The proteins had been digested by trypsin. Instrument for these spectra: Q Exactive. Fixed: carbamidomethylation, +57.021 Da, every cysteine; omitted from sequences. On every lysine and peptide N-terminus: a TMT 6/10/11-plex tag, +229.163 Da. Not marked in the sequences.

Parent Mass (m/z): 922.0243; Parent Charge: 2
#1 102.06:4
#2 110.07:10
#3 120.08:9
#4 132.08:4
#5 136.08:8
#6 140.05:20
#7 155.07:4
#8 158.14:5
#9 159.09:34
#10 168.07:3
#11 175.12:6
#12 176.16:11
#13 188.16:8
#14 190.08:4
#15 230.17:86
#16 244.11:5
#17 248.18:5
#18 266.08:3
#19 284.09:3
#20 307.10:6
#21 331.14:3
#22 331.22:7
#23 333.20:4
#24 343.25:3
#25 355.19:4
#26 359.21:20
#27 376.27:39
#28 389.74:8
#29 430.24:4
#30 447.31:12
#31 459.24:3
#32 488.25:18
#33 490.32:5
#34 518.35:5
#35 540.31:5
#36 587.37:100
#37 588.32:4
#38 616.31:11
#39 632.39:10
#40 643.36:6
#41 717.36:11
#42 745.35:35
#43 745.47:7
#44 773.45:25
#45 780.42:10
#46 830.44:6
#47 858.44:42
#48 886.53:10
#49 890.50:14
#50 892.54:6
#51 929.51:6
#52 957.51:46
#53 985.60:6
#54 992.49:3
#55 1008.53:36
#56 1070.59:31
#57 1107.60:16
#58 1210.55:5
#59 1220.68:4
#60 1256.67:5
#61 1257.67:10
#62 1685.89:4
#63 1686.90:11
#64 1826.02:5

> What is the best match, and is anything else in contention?
EEQELVLWPNK (almost certain)

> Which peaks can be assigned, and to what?
587.37 y3
230.17 whole tag
957.51 b6
858.44 b5
376.27 y1
745.35 b4
159.09 Imm-W
1070.59 b7
773.45 y4
359.21 b1
488.25 b2
616.31 b3
717.36 a4
886.53 y5
331.22 a1
985.60 y6
830.44 a5
929.51 a6
490.32 y2
1256.67 b8
588.32 a3
102.06 Imm-E

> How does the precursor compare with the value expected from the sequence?
Calculated m/z: 922.0219; error: +2.6 ppm.

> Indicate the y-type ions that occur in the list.
y1, y2, y3, y4, y5 and y6.